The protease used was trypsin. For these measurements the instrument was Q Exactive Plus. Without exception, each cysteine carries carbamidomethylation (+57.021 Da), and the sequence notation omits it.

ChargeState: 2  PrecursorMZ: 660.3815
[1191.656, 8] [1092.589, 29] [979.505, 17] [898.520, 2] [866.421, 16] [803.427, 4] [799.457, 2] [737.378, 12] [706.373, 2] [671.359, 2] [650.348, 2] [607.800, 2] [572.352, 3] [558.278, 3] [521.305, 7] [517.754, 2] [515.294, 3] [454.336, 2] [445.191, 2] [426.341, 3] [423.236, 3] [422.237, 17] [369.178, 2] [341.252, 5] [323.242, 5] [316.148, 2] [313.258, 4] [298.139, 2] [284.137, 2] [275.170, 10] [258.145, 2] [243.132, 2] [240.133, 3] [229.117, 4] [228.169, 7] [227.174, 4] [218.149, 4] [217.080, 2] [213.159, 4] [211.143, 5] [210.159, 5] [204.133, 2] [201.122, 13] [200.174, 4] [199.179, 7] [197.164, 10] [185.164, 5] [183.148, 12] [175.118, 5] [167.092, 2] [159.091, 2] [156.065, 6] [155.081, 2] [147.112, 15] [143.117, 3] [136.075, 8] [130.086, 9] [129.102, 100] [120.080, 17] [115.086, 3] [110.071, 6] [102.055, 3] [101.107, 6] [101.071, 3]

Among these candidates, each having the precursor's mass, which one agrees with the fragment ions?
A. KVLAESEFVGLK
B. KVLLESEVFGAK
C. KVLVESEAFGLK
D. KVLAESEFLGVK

B fits best.

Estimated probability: 0.99
Peaks accounted for:
147.112,y1+
218.149,y2+
275.170,y3+
422.237,y4+
521.305,y5+
650.348,y6+
737.378,y7+
866.421,y8+
979.505,y9+
1092.589,y10+
1191.656,y11+
228.169,b2+
341.252,b3+
454.336,b4+
799.457,b7+
898.520,b8+
129.102,y1-H2O+
130.086,y1-NH3+
201.122,y2-NH3+
258.145,y3-NH3+
210.159,b2-H2O+
211.143,b2-NH3+
323.242,b3-H2O+
101.107,a1+
200.174,a2+
313.258,a3+
426.341,a4+
185.164,int. VL-CO
199.179,int. LL-CO
213.159,int. VL
217.080,int. ES
227.174,int. LL
229.117,int. EV
243.132,int. LE
298.139,int. SEV-H2O
316.148,int. SEV
445.191,int. ESEV
102.055,imm E
120.080,imm F